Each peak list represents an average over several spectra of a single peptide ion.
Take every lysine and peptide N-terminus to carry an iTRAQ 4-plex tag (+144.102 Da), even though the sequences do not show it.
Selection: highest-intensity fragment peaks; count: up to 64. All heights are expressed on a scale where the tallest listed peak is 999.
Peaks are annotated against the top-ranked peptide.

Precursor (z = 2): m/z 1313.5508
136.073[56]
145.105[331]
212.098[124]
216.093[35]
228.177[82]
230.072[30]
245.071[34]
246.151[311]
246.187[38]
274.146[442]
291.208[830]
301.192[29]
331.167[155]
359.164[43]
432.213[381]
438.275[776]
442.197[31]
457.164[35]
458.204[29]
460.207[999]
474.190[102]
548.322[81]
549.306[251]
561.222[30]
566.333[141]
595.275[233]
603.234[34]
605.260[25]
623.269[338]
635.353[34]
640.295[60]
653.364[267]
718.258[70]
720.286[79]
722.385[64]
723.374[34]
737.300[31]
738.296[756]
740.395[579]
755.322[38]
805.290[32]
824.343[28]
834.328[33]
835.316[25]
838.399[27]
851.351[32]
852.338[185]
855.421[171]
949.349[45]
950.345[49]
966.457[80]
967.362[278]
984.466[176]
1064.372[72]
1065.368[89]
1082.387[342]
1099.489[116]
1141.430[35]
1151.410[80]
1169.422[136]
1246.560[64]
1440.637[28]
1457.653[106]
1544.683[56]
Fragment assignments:
291.208  y1 +K
438.275  y2 +F
566.333  y3 +Q
653.364  y4 +S
740.395  y5 +S
855.421  y6 +D
984.466  y7 +E
1099.489  y8 +D
1246.560  y9 +F
1457.653  y11 +PN
1544.683  y12 +S
274.146  b1 +E
331.167  b2 +G
460.207  b3 +E
623.269  b4 +Y
738.296  b5 +D
852.338  b6 +N
967.362  b7 +D
1082.387  b8 +D
1169.422  b9 +S
548.322  y3-H2O
549.306  y3-NH3
635.353  y4-H2O
722.385  y5-H2O
723.374  y5-NH3
838.399  y6-NH3
966.457  y7-H2O
1440.637  y11-NH3
442.197  b3-H2O
605.260  b4-H2O
720.286  b5-H2O
834.328  b6-H2O
835.316  b6-NH3
949.349  b7-H2O
950.345  b7-NH3
1064.372  b8-H2O
1065.368  b8-NH3
1151.410  b9-H2O
246.151  a1
432.213  a3
595.275  a4
824.343  a6
1141.430  a9
212.098  internal-PN
216.093  internal-SQ
230.072  internal-DN
245.071  internal-DE
359.164  internal-PNF
474.190  internal-PNFD
603.234  internal-PNFDE
718.258  internal-PNFDED
136.073  immonium Y
145.105  whole tag
Peptide candidates: {"EGEYDNDDSPNFDEDSSQFK": 0.99}
Formula: C105[13C]6H156N26[15N]2O46
Backbone bonds with an ion: 18 of 19
Order not fixed by the main ion series: P10-N11

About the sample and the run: Species of origin: Plasmodium falciparum. These are HCD spectra.